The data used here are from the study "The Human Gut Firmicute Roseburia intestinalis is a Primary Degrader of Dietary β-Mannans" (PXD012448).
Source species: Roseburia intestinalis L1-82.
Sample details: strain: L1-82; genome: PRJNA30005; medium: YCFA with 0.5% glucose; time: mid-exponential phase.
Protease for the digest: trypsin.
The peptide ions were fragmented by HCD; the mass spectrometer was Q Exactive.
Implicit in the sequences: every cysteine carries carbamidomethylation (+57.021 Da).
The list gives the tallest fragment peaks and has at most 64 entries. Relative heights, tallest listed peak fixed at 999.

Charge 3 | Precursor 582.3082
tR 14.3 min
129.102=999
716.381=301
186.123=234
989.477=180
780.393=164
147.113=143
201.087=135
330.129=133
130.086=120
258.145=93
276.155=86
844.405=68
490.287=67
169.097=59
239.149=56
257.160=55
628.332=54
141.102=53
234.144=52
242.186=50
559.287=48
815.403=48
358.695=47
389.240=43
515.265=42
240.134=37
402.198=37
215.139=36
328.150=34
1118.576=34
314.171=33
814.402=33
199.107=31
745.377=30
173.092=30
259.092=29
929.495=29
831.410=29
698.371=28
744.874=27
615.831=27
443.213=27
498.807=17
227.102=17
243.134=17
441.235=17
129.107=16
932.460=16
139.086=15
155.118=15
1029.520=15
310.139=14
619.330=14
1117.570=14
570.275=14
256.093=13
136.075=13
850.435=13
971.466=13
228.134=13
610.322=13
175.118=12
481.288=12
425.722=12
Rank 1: GKAEELKGTDPETLEK
Estimated probability: 0.99
Competing matches: none
Monoisotopic mass: 1743.8891 Da
Precursor mass error: +7.8 ppm
Bonds covered: 13 of 15
Precursor neutral mass: 1743.903 Da
Order not shown by the fragments: G1-K2
Fragment annotation:
  147.113 y_1
  276.155 y_2
  389.240 y_3
  490.287 y_4
  619.330 y_5
  716.381 y_6
  358.695 y_6++
  831.410 y_7
  932.460 y_8
  989.477 y_9
  1117.570 y_10
  559.287 y_10++
  615.831 y_11++
  744.874 y_13++
  780.393 y_14++
  186.123 b_2
  257.160 b_3
  628.332 b_6
  1029.520 b_10
  515.265 b_10++
  129.102 y_1-H2O
  130.086 y_1-NH3
  258.145 y_2-H2O
  698.371 y_6-H2O
  971.466 y_9-H2O
  169.097 b_2-NH3
  239.149 b_3-H2O
  240.134 b_3-NH3
  610.322 b_6-H2O
  173.092 internal AE-CO
  199.107 internal PE-CO
  201.087 internal AE
  215.139 internal TL
  227.102 internal PE
  242.186 internal LK
  243.134 internal EL
  259.092 internal EE
  310.139 internal PET-H2O
  328.150 internal PET
  330.129 internal AEE
  402.198 internal KGTD
  441.235 internal PETL
  443.213 internal AEEL
  570.275 internal PETLE
  745.377 y_13++ M+1